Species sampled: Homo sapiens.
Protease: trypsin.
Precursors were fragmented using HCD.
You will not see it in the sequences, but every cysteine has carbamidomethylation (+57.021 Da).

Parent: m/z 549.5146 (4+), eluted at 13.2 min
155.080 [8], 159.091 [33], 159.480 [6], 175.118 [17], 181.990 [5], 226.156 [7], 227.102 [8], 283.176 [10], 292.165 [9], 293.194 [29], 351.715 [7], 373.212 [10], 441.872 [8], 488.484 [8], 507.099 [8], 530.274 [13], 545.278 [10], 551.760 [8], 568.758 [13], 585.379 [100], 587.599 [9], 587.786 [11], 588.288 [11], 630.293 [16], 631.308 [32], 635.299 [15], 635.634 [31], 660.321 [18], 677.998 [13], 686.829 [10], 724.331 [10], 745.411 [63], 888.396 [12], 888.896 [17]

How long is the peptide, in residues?
The peptide is 17 residues long.

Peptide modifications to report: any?
Modifications to report: none.

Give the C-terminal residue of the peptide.
Arginine (R)

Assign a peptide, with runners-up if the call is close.
YKKPECQSDWQCPGKKR
ID confidence: 90%

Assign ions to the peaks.
155.080	PG internal
159.091	W immonium
175.118	y1+
226.156	KP internal
227.102	PE internal
283.176	PGK internal
292.165	b2+
293.194	y5++
373.212	y6++
530.274	y8++
568.758	b9++
585.379	y5+
587.786	y9++
588.288	y9++ isotope
631.308	y10++
635.299	y15+++
635.634	y15+++ isotope
677.998	y16+++
686.829	y11-NH3++
745.411	y6+
888.396	y14++
888.896	y14++ isotope

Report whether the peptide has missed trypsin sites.
Number missed: 3, directly after K2, K15 and K16.